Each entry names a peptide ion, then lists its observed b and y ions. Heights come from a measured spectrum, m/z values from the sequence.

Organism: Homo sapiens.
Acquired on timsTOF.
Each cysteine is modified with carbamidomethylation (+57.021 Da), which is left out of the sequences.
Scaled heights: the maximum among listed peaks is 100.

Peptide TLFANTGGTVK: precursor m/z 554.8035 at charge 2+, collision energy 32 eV
215.139 37 [b2]
362.207 38 [b3]
404.250 27 [y4]
461.272 36 [y5]
547.287 19 [b5]
562.320 93 [y6]
676.362 59 [y7]
747.400 82 [y8]
894.468 100 [y9]

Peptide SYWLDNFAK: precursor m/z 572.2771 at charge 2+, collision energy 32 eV
251.103 6 [b2]
479.261 10 [y4]
550.266 40 [b4]
594.288 84 [y5]
665.293 28 [b5]
707.372 51 [y6]
893.452 100 [y7]

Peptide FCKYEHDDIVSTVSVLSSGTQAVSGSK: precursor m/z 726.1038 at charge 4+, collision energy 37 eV
308.106 45 [b2]
338.685 53 [y7^2]
378.198 56 [y4]
389.209 100 [y8^2]
436.201 11 [b3]
477.267 59 [y5]
490.700 60 [b7^2]
548.214 65 [b8^2]
548.304 20 [y6]
599.265 33 [b4]
604.756 51 [b9^2]
654.290 43 [b10^2]
676.362 57 [y7]
697.806 74 [b11^2]
728.307 67 [b5]
748.330 29 [b12^2]
777.410 20 [y8]
797.864 48 [b13^2]
834.432 94 [y9]
841.380 37 [b14^2]
865.366 39 [b6]
890.914 63 [b15^2]
921.464 29 [y10]
1008.496 24 [y11]
1095.420 30 [b8]
1121.580 28 [y12]
1208.504 31 [b9]

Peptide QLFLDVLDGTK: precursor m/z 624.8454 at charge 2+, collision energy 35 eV
305.182 78 [y3]
389.218 18 [b3]
420.209 71 [y4]
502.302 48 [b4]
533.293 100 [y5]
617.329 37 [b5]
632.361 31 [y6]
716.398 30 [b6]
747.388 92 [y7]
860.472 47 [y8]
1007.541 70 [y9]
1120.625 34 [y10]

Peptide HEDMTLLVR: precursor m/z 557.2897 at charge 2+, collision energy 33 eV
267.109 29 [b2]
274.187 32 [y2]
382.136 24 [b3]
387.271 31 [y3]
513.176 15 [b4]
601.403 29 [y5]
614.224 49 [b5]
727.308 27 [b6]
732.444 20 [y6]
840.392 14 [b7]
847.471 49 [y7]
976.513 100 [y8]

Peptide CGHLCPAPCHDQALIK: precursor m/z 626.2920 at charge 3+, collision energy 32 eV
260.197 52 [y2]
355.118 45 [b3]
363.147 51 [b6^2]
444.318 46 [y4]
468.202 58 [b4]
541.277 72 [y9^2]
572.377 29 [y5]
576.795 100 [y10^2]
625.322 80 [y11^2]
628.233 48 [b5]
653.250 98 [b11^2]
687.404 49 [y6]
717.279 40 [b12^2]
725.286 41 [b6]
752.798 86 [b13^2]
796.323 57 [b7]
809.340 43 [b14^2]
824.462 55 [y7]
830.408 84 [y14^2]
865.882 51 [b15^2]
984.493 62 [y8]
1053.406 53 [b9]
1081.546 69 [y9]
1249.636 31 [y11]

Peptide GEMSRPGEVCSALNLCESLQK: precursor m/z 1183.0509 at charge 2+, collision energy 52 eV
475.287 93 [y4]
604.330 71 [y5]
764.361 100 [y6]
844.362 11 [b8]
991.488 61 [y8]
1103.461 50 [b10]

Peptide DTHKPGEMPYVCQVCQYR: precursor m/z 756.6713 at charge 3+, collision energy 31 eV
338.182 50 [y2]
427.203 78 [y6^2]
448.700 86 [b8^2]
482.236 41 [b4]
497.227 52 [b9^2]
507.218 41 [y7^2]
556.752 46 [y8^2]
578.758 75 [b10^2]
579.289 35 [b5]
626.271 61 [y4]
628.292 100 [b11^2]
686.810 36 [y10^2]
708.308 55 [b12^2]
725.340 89 [y5]
772.337 56 [b13^2]
853.398 35 [y6]
893.889 51 [y14^2]
896.393 31 [b8]
965.916 53 [b16^2]
1013.429 27 [y7]
1026.466 14 [y16^2]
1047.448 61 [b17^2]
1112.498 26 [y8]
1156.509 19 [b10]
1275.561 34 [y9]

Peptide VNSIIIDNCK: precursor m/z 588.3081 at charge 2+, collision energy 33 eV
307.143 80 [y2]
414.235 100 [b4]
421.186 49 [y3]
536.213 30 [y4]
649.297 41 [y5]
762.381 74 [y6]
875.466 7 [y7]
962.498 7 [y8]
1076.541 20 [y9]

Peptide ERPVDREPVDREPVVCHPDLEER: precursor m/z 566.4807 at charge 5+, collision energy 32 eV
304.162 11 [y2]
377.204 40 [b6^2]
379.688 35 [y6^2]
433.204 33 [y3]
441.725 47 [b7^2]
448.217 43 [y7^2]
482.272 33 [b4]
539.786 31 [b9^2]
546.288 100 [y4]
597.299 73 [b5]
627.301 27 [y10^2]
661.315 63 [y5]
675.827 33 [y11^2]
753.400 27 [b6]
758.368 58 [y6]
1055.458 14 [y8]
1078.564 31 [b9]